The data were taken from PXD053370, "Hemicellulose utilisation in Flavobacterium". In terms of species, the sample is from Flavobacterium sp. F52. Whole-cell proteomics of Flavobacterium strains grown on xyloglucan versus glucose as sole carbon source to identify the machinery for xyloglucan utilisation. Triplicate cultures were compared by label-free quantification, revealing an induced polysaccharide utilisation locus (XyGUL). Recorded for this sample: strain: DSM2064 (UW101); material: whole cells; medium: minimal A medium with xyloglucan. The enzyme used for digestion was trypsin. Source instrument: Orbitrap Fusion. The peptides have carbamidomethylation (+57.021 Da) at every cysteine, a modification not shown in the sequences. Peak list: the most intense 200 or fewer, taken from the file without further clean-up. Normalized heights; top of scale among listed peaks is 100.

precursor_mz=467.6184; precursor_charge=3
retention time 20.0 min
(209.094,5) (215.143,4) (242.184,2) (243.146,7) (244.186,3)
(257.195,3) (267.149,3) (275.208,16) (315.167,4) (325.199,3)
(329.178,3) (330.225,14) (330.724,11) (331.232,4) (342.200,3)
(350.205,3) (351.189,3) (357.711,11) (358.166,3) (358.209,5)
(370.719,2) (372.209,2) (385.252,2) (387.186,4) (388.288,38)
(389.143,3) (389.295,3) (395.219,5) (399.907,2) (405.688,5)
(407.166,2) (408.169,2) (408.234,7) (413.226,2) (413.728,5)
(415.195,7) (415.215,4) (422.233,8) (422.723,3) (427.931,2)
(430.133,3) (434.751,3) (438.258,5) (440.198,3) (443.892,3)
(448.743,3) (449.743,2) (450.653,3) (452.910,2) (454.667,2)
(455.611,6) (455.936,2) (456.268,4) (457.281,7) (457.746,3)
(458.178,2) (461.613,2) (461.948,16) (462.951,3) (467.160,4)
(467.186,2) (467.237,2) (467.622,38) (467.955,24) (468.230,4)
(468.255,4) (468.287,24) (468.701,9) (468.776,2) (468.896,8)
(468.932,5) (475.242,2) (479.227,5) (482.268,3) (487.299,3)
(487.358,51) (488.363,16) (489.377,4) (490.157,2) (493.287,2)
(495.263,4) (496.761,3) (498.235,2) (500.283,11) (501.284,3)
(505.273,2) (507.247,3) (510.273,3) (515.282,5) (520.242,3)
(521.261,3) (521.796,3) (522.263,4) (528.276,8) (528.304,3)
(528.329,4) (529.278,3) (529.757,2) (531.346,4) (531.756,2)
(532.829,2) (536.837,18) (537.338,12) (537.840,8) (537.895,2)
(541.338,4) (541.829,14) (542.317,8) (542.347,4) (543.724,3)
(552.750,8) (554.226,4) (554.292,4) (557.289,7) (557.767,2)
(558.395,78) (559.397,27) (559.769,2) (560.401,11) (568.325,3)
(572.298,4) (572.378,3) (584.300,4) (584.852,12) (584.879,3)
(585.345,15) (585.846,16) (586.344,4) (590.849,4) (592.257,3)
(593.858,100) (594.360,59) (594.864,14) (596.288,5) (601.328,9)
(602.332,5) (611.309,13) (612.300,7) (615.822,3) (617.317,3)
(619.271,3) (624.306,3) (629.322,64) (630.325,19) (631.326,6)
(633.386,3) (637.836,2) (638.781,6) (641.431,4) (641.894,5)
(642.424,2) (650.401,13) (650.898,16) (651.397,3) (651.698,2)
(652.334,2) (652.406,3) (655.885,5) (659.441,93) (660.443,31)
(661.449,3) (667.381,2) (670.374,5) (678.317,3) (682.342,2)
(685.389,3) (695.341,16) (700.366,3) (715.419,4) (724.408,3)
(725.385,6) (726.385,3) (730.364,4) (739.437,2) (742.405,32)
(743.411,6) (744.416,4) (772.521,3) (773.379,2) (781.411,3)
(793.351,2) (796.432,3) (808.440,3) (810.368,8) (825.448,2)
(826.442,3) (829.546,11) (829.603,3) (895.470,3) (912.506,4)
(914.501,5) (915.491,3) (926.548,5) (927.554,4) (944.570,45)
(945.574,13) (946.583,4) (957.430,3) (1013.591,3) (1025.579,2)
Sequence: ISKGENLTVIAKK (secure)
Modified residues: none | Calculated monoisotopic mass: 1399.8399 Da | Error: -4.6 ppm | Intensity explained: 38% | Stretches of unproven order: I1-E5, V9-I10
Peak identities:
y6	659.441
y5	558.395
b6	629.322
p³⁺	467.622
b7	742.405
y6 isotope	660.443
y5 isotope	559.397
p³⁺ isotope	467.955
p³⁺ 2nd isotope	468.287
b6 isotope	630.325
y2	275.208
p-NH3³⁺	461.948
y6²⁺	330.225
b6-H2O	611.309
y5 2nd isotope	560.401
y6²⁺ isotope	330.724
a6	601.328
b8²⁺	422.233
b6-NH3	612.300
b7-NH3	725.385
b6 2nd isotope	631.326
b7 isotope	743.411
b5	515.282
a6 isotope	602.332
b6²⁺	315.167
b7 2nd isotope	744.416
y6-H2O	641.431
b10²⁺	528.304
b7-H2O	724.408
b8-NH3	826.442
y6 2nd isotope	661.449
y2-H2O	257.195
b7-NH3 isotope	726.385
y7	772.521
NLT internal	329.178
y6-NH3	642.424
b8-H2O²⁺	413.226
b8-H2O	825.448
p-H2O³⁺	461.613